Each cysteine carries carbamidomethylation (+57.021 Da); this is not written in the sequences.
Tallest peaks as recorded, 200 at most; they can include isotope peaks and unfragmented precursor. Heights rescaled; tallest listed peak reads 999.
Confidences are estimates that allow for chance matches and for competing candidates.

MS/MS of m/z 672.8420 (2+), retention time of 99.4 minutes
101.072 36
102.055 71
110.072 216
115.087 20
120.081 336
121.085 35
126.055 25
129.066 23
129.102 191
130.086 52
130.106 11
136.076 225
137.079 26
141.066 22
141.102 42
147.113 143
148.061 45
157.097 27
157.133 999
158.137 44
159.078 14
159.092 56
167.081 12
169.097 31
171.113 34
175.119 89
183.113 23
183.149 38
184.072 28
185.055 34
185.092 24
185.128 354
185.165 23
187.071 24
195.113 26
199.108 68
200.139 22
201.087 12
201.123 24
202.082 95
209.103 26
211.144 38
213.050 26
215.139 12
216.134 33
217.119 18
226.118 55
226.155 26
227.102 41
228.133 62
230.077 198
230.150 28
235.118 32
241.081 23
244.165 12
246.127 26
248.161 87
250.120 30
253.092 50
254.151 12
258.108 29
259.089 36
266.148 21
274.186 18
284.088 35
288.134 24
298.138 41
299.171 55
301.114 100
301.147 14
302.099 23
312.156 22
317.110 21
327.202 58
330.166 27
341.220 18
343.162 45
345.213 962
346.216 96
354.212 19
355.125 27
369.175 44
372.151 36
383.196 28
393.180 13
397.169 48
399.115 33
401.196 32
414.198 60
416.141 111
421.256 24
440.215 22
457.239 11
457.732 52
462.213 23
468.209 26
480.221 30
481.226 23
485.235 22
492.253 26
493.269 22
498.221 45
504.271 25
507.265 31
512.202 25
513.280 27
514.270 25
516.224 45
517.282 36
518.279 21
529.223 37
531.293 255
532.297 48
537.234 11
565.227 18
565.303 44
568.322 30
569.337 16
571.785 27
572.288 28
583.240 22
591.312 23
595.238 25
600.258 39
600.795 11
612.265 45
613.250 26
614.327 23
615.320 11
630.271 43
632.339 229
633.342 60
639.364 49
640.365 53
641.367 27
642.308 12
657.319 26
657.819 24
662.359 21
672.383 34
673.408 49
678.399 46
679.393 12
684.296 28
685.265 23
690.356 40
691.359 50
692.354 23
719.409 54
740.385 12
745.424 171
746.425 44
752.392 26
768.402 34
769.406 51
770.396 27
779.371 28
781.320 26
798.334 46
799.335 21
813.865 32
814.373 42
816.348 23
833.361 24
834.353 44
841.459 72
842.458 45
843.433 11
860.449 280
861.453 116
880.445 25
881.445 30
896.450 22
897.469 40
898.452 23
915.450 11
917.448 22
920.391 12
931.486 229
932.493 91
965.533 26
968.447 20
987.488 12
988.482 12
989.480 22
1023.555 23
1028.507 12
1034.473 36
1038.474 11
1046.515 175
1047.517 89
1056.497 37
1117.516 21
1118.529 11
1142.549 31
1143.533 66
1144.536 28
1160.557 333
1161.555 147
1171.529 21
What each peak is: a2 = 157.133, y3 = 345.213, b2 = 185.128, y10 = 1160.557, y7 = 860.449, y4 = 531.293, y5 = 632.339, y8 = 931.486, int. ND = 230.077, y1-H2O = 129.102, y9 = 1046.515, y6 = 745.424, y10 isotope = 1161.555, y1 = 147.113, y7 isotope = 861.453, int. NDAD = 416.141, int. NDA = 301.114, y3 isotope = 346.216, int. ND-CO = 202.082, y8 isotope = 932.493, y9 isotope = 1047.517, y2 = 248.161, int. PT = 199.108, y10-NH3 = 1143.533, int. LN = 228.133, y5 isotope = 633.342, b4 = 414.198, y3-H2O = 327.202, imm. W = 159.092, b3 = 299.171, y1-NH3 = 130.086, y8-NH3²⁺ = 457.732, b4-NH3 = 397.169, y4 isotope = 532.297, int. LND = 343.162, a2 isotope = 158.137, y6 isotope = 746.425, b6 = 600.258, int. PT-CO = 171.113, y10-H2O = 1142.549, y10-NH3 isotope = 1144.536, y2-H2O = 230.150, int. DIT = 330.166, y4-H2O = 513.280, b5-NH3 = 468.209, y4-NH3 = 514.270, int. TW = 288.134, int. DA = 187.071, y5-H2O = 614.327, int. DAD = 302.099, b5 = 485.235, int. LN-CO = 200.139, int. DIT-H2O = 312.156, b6-NH3 = 583.240, int. DA-CO = 159.078, y9-H2O = 1028.507, int. IT = 215.139, y8-H2O²⁺ = 457.239, y1-H2O isotope = 130.106
Leading candidate: ALNDADITWPTK [99%]
Monoisotopic mass: 1343.6721 Da
Intensity explained: 59%
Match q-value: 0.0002
Measured neutral mass: 1343.669 Da
Stretches of unproven order: A1-L2

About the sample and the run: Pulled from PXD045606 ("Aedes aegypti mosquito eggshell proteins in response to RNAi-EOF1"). Species: Aedes aegypti aegypti. Sample conditions: material: eggshell from mature ovarian follicles; extract: 6 M guanidine hydrochloride extraction, gel band; time: 4 days after blood meal. The proteins were cleaved with trypsin. Data were collected on Q Exactive Plus.